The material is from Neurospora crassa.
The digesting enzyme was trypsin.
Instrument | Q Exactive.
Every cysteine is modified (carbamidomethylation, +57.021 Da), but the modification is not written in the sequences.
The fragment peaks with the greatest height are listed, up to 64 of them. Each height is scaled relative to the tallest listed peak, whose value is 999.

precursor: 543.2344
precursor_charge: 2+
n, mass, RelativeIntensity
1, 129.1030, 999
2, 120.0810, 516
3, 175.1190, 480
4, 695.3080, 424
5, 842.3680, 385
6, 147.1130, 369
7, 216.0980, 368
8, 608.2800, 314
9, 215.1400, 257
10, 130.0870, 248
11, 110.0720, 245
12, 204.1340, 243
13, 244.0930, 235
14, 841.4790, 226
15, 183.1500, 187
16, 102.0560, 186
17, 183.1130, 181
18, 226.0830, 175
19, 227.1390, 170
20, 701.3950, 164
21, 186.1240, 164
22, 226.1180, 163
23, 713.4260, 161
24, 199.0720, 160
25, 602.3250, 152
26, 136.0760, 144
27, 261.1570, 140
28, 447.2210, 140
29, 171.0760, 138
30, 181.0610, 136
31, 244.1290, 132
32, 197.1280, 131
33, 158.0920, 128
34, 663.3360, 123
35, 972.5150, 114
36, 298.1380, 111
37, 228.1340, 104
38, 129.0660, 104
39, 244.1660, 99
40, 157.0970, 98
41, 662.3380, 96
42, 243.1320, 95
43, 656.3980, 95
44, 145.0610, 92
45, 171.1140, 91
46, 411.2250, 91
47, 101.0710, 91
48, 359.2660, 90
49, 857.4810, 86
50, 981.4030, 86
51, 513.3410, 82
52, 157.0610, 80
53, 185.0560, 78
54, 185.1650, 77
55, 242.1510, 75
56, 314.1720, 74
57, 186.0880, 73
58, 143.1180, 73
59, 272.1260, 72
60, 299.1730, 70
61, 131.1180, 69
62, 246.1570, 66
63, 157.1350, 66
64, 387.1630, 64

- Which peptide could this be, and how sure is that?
  - NEFSGFNDR: 0.99

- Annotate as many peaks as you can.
  F immonium: 120.0810
y1: 175.1190
y6: 695.3080
a2: 216.0980
y5: 608.2800
b2: 244.0930
E immonium: 102.0560
b2-H2O: 226.0830
y1-NH3: 158.0920
y3-NH3: 387.1630

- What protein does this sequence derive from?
  Small ribosomal subunit protein mS26 (pet123, Q7SHR9), residues 281 to 289.